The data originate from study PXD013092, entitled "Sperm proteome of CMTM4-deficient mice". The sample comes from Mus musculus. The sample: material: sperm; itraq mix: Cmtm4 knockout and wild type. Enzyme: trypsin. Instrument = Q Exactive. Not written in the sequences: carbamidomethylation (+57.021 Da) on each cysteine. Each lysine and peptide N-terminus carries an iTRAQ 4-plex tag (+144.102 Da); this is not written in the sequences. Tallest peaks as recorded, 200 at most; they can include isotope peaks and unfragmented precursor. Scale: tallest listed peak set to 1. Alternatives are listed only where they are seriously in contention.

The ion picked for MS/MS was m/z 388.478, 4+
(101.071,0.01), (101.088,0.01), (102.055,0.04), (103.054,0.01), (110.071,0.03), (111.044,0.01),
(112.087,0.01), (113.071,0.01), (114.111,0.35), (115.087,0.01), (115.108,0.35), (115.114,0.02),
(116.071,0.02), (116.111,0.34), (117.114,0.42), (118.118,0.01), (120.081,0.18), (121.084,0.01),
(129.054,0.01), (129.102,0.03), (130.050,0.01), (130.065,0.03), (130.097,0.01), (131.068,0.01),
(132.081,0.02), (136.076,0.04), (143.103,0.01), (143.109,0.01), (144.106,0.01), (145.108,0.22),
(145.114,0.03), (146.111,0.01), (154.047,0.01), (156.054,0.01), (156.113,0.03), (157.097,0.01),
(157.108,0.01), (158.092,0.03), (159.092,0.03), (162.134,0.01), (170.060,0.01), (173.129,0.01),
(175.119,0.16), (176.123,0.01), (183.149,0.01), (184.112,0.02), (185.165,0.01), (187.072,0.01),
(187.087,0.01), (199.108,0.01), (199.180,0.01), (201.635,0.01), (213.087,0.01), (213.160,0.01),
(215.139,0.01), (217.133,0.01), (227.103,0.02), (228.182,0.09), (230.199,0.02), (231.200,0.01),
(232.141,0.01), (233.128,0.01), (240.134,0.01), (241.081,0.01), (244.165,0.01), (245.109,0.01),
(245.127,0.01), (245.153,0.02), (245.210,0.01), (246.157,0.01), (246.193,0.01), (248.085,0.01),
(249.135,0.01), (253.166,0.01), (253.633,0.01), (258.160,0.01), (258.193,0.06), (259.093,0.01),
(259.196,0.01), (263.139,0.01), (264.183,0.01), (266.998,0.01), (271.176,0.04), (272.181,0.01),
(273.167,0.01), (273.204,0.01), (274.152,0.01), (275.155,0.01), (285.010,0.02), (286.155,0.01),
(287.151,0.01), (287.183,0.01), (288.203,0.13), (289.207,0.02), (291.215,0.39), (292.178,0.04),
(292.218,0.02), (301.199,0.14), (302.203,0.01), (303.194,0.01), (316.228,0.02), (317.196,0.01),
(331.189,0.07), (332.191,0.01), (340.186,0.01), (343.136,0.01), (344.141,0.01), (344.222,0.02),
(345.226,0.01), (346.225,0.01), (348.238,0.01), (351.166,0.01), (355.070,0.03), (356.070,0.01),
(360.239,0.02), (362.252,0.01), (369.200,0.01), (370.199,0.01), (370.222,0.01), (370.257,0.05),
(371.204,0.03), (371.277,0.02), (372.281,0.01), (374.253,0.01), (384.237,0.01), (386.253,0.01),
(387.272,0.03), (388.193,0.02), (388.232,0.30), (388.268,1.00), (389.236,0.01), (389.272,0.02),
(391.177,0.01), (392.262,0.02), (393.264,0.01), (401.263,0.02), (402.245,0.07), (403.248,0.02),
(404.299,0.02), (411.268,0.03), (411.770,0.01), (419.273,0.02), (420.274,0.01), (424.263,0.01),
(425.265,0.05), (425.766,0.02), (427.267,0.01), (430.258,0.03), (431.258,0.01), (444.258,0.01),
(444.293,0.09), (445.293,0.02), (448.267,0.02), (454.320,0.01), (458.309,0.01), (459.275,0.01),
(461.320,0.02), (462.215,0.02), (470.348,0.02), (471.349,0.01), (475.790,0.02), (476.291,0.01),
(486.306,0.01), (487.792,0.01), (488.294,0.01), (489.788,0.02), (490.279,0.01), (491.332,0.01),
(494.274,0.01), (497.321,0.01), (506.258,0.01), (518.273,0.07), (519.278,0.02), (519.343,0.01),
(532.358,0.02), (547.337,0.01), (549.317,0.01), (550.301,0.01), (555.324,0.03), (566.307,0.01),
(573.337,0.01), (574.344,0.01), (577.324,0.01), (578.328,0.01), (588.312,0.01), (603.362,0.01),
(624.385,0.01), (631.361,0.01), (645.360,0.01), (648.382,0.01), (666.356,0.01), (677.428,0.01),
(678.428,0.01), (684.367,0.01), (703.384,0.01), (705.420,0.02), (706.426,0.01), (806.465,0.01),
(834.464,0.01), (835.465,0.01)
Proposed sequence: WVFKEEGVLR
Est. probability: 99%
Elemental formula: C68[13C]6H115N17[15N]2O17; Calculated monoisotopic mass: 1549.8860 Da; Share of listed intensity explained: 42%; Source protein: Dolichyl-diphosphooligosaccharide--protein glycosyltransferase 48 kDa subunit (Ddost, O54734); Position in protein: 283-292; Species: Mus musculus; Order not fixed by the main ion series: G7-V8
Fragment ions: 175.119 y1, 288.203 y2, 444.293 y4, 573.337 y5, 487.792 y7++, 331.189 b1, 430.258 b2, 577.324 b3, 425.265 b4++, 489.788 b5++, 157.108 y1-H2O, 158.092 y1-NH3, 271.176 y2-NH3, 427.267 y4-NH3, 555.324 y5-H2O, 684.367 y6-H2O, 303.194 a1, 519.343 int. VFK, 549.317 int. FKE, 588.312 int. KEEG, 648.382 int. VFKE, 102.055 immonium E, 112.087 immonium R-NH3, 120.081 immonium F, 159.092 immonium W, 145.108 tag ion, 114.111 reporter, 115.108 reporter, 115.114 reporter, 116.111 reporter, 117.114 reporter, 118.118 reporter isotope, 121.084 immonium F isotope, 146.111 tag ion isotope, 176.123 y1 isotope, 272.181 y2-NH3 isotope, 289.207 y2 isotope, 332.191 b1 isotope, 425.766 b4++ isotope, 431.258 b2 isotope, 445.293 y4 isotope, 488.294 y7++ isotope, 574.344 y5 isotope